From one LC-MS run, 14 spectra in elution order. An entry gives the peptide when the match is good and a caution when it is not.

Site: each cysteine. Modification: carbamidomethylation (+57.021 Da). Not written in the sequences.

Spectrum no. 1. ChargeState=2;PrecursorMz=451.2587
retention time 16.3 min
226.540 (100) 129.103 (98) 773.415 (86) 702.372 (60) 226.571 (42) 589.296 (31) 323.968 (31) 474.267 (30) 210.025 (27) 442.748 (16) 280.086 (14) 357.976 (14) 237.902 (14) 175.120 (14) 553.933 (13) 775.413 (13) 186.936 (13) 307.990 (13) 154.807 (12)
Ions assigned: 175.120 is y1+; 474.267 is y4+; 589.296 is y5+; 702.372 is y6+; 773.415 is y7+; 442.748 is precursor-NH3++
Candidates, best first:
#1 KALDEVAR, 0.99
Mass error: -0.0 ppm
Bonds covered: 5 of 7
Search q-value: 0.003
Observed mass: 900.503 Da

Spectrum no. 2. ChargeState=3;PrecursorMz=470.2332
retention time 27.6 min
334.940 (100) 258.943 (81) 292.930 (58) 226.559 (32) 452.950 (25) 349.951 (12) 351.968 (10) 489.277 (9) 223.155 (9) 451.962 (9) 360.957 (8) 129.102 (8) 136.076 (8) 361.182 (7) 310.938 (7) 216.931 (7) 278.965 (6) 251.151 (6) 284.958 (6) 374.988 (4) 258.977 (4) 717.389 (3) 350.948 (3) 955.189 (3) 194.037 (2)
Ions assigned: 361.182 is y3+; 489.277 is y4+; 717.389 is y6+; 251.151 is b2+; 223.155 is a2+; 136.076 is immonium Y
Candidates, best first:
#1 HIYDYDIKEGR, 0.90
Mass error: -0.4 ppm
Bonds covered: 4 of 10
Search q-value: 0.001
Observed mass: 1407.678 Da

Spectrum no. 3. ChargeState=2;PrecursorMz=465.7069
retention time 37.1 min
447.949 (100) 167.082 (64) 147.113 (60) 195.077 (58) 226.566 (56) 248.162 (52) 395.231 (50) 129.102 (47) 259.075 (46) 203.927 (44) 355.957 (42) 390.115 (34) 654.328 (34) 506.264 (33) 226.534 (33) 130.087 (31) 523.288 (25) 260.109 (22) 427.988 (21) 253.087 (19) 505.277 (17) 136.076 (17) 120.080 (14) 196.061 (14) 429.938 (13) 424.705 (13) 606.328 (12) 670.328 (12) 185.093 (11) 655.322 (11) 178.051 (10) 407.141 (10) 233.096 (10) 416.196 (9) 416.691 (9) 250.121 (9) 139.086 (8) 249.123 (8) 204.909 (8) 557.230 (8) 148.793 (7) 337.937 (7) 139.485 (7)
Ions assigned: 147.113 is y1+; 248.162 is y2+; 395.231 is y3+; 523.288 is y4+; 654.328 is y5+; 129.102 is y1-H2O+; 130.087 is y1-NH3+; 505.277 is y4-H2O+; 506.264 is y4-NH3+; 259.075 is b2-H2O+; 390.115 is b3-H2O+; 407.141 is internal M(ox)MQ; 120.080 is immonium F
Candidates, best first:
#1 EM(ox)MQFTK, 0.95
Mass error: +0.6 ppm
Bonds covered: 5 of 6
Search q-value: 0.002
Observed mass: 929.399 Da

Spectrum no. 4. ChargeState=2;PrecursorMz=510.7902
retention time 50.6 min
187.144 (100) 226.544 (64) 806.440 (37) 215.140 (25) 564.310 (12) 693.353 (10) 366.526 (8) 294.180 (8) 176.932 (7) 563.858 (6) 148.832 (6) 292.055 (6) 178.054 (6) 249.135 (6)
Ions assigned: 294.180 is y2+; 564.310 is y5+; 693.353 is y6+; 806.440 is y7+; 215.140 is b2+; 187.144 is a2+
Candidates, best first:
#1 TIIENGVFK, 0.99
Mass error: +0.7 ppm
Bonds covered: 4 of 8
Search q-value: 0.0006
Observed mass: 1019.566 Da

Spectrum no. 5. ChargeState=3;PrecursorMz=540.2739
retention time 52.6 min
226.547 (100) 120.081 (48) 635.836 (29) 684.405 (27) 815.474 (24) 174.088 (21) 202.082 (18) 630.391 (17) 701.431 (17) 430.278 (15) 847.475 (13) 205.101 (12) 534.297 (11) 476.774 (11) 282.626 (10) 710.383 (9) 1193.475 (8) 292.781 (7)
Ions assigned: 430.278 is y4+; 630.391 is y6+; 701.431 is y7+; 815.474 is y8+; 476.774 is y9++; 635.836 is y13++; 202.082 is b2+; 684.405 is y7-NH3+; 174.088 is a2+; 120.081 is immonium F
Candidates, best first:
#1 NSFGFGGHNASLVVGR, 0.90
Mass error: -0.8 ppm
Bonds covered: 7 of 15
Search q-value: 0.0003
Observed mass: 1617.800 Da

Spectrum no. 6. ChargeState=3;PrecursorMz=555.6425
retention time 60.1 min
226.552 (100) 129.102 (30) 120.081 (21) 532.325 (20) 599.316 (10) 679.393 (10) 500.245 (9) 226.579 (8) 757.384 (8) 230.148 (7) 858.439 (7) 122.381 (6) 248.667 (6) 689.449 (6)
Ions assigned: 532.325 is y4+; 679.393 is y5+; 500.245 is b4+; 599.316 is b5+; 757.384 is b7+; 858.439 is b8+; 120.081 is immonium F
Candidates, best first:
#1 RLDDVSATKFPIFR, 0.90
Mass error: +0.6 ppm
Bonds covered: 6 of 13
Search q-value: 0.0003
Protein match: Probable glycine dehydrogenase (decarboxylating) subunit 2 (gcvPB, A0A7C4VVU4)
Observed mass: 1663.906 Da

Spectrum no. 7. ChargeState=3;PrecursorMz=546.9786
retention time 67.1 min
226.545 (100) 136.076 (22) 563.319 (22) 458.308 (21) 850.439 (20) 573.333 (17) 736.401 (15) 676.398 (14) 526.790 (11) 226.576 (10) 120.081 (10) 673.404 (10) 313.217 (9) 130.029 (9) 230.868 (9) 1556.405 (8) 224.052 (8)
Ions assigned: 458.308 is y4+; 573.333 is y5+; 736.401 is y6+; 850.439 is y7+; 563.319 is b5+; 676.398 is b6+; 136.076 is immonium Y
Candidates, best first:
#1 KAISYIINYDAVIR, 0.90
Mass error: -0.1 ppm
Bonds covered: 6 of 13
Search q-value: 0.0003
Observed mass: 1637.914 Da

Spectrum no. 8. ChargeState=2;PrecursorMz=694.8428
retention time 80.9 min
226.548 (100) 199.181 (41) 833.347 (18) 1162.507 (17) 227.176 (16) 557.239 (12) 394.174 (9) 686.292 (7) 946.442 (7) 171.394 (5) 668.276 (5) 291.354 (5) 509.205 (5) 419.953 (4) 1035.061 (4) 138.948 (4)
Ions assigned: 394.174 is y3+; 557.239 is y4+; 686.292 is y5+; 833.347 is y6+; 946.442 is y7+; 1162.507 is y9+; 227.176 is b2+; 668.276 is y5-H2O+; 199.181 is a2+
Candidates, best first:
#1 LITDIFEYCSK, 0.99
Mass error: +1.2 ppm
Bonds covered: 6 of 10
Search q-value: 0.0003
Observed mass: 1387.671 Da

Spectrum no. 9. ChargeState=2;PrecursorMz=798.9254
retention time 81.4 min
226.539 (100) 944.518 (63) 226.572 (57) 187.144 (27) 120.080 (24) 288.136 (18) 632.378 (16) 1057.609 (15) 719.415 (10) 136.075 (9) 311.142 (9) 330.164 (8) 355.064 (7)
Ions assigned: 632.378 is y5+; 719.415 is y6+; 944.518 is y8+; 1057.609 is y9+; 288.136 is b3-H2O+; 120.080 is immonium F; 136.075 is immonium Y
Candidates, best first:
#1 GTFYALPQSPQLFK, 0.90
Mass error: +0.9 ppm
Bonds covered: 4 of 13
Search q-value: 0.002
Protein match: Aspartate--tRNA ligase (aspS, A0A172T4A4)
Observed mass: 1595.836 Da

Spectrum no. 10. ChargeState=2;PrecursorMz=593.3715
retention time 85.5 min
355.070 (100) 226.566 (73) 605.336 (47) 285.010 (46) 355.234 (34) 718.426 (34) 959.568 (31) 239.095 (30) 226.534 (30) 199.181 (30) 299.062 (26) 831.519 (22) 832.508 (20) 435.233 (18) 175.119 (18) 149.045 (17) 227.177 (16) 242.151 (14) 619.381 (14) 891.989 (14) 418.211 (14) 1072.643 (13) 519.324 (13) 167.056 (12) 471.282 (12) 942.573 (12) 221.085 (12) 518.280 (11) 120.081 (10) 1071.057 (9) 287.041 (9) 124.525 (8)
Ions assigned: 175.119 is y1+; 435.233 is y3+; 605.336 is y5+; 718.426 is y6+; 831.519 is y7+; 959.568 is y8+; 1072.643 is y9+; 227.177 is b2+; 355.234 is b3+; 418.211 is y3-NH3+; 199.181 is a2+
Candidates, best first:
#1 ILQLLGLPYR, 0.99
Mass error: +0.3 ppm
Bonds covered: 7 of 9
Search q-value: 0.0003
Observed mass: 1184.728 Da

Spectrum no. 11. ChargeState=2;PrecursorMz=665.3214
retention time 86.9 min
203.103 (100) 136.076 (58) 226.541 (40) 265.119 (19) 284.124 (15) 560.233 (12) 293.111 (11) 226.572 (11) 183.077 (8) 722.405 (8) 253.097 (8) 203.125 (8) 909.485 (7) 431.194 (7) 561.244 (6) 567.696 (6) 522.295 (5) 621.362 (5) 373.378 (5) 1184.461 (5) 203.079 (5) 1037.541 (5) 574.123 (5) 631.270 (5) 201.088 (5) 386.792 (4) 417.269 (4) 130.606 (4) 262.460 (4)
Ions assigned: 522.295 is y4+; 621.362 is y5+; 722.405 is y6+; 1037.541 is y8+; 293.111 is b2+; 265.119 is a2+; 136.076 is immonium Y
Candidates, best first:
#1 YEEWTVDLFK, 0.90
Mass error: -0.5 ppm
Bonds covered: 4 of 9
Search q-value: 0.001
Observed mass: 1328.628 Da

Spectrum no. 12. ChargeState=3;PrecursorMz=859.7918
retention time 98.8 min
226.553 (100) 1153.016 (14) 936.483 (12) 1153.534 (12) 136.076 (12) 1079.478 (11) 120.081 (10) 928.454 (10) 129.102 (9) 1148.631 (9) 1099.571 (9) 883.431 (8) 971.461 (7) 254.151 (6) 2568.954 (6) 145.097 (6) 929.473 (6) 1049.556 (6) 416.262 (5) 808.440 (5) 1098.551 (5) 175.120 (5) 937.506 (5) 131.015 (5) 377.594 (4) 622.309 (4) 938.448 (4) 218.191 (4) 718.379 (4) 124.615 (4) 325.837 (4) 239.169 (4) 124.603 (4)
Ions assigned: 175.120 is y1+; 416.262 is y3+; 936.483 is y7+; 1049.556 is y8+; 1148.631 is y9+; 808.440 is y14-H2O++; 136.076 is immonium Y
Candidates, best first:
#1 KAMLEKGDADSIAVVLEYLDQLR, 0.60
Observed mass: 2576.354 Da

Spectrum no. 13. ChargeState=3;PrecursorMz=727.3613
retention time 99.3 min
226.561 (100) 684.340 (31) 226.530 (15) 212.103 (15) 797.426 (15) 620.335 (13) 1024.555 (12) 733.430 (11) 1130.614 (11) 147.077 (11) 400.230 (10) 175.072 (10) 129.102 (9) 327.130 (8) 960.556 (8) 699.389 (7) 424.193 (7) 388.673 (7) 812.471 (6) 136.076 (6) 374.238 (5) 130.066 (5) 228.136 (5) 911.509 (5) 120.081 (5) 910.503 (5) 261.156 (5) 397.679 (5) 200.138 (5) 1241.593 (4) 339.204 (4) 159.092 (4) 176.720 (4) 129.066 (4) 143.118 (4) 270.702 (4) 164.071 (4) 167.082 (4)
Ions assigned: 261.156 is y2+; 374.238 is y3+; 684.340 is y5+; 797.426 is y6+; 910.503 is y7+; 1024.555 is y8+; 175.072 is b2+; 129.102 is y1-H2O+; 733.430 is y6-CH4SO+; 960.556 is y8-CH4SO+; 147.077 is a2+; 327.130 is internal PDN; 424.193 is internal IYM(ox); 136.076 is immonium Y; 159.092 is immonium W; 911.509 is y7+ isotope
Candidates, best first:
#1 SSPDNPWTTAVNLIYM(ox)LNK, 0.90
Mass error: +0.1 ppm
Bonds covered: 7 of 18
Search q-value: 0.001
Observed mass: 2179.062 Da

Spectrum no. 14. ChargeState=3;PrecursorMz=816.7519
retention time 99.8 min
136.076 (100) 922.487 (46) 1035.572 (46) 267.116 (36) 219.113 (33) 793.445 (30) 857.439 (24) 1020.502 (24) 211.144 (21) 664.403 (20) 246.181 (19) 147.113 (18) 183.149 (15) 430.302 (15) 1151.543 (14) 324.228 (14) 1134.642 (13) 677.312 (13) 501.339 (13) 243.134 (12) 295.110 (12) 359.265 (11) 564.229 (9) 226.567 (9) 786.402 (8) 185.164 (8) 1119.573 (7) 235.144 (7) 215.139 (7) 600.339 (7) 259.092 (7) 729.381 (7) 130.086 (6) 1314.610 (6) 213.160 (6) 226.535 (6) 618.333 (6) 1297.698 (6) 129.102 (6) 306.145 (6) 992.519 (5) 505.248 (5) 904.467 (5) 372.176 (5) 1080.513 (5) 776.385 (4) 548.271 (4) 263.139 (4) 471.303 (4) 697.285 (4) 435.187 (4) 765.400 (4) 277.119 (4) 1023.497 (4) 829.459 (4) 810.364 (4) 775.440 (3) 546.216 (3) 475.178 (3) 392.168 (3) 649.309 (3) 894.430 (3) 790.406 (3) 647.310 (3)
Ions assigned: 147.113 is y1+; 246.181 is y2+; 359.265 is y3+; 430.302 is y4+; 501.339 is y5+; 664.403 is y6+; 793.445 is y7+; 922.487 is y8+; 1035.572 is y9+; 1134.642 is y10+; 1297.698 is y11+; 295.110 is b2+; 392.168 is b3+; 505.248 is b4+; 618.333 is b5+; 765.400 is b6+; 1080.513 is b9+; 1151.543 is b10+; 1314.610 is b11+; 129.102 is y1-H2O+; 130.086 is y1-NH3+; 775.440 is y7-H2O+; 267.116 is a2+; 183.149 is internal PI-CO; 185.164 is internal VL-CO; 211.144 is internal PI; 213.160 is internal VL; 215.139 is internal LE-CO; 235.144 is internal YV-CO; 243.134 is internal LE; 259.092 is internal EE; 263.139 is internal YV; 277.119 is internal FE; 306.145 is internal YAA; 324.228 is internal PII; 372.176 is internal LEE; 435.187 is internal EYAA; 600.339 is internal PIIFE; 729.381 is internal PIIFEE; 136.076 is immonium Y
Candidates, best first:
#1 YMPIIFEEGAYVLEEYAAIVK, 0.99
Mass error: +0.2 ppm
Bonds covered: 17 of 20
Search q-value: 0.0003
Observed mass: 2447.234 Da

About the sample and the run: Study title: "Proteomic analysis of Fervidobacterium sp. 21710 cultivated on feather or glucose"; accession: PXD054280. Recorded for this sample: organism: Fervidobacterium sp; strain: DSM 21710; genome: CP126500. Protease: trypsin. Instrument of acquisition: Orbitrap Exploris 480.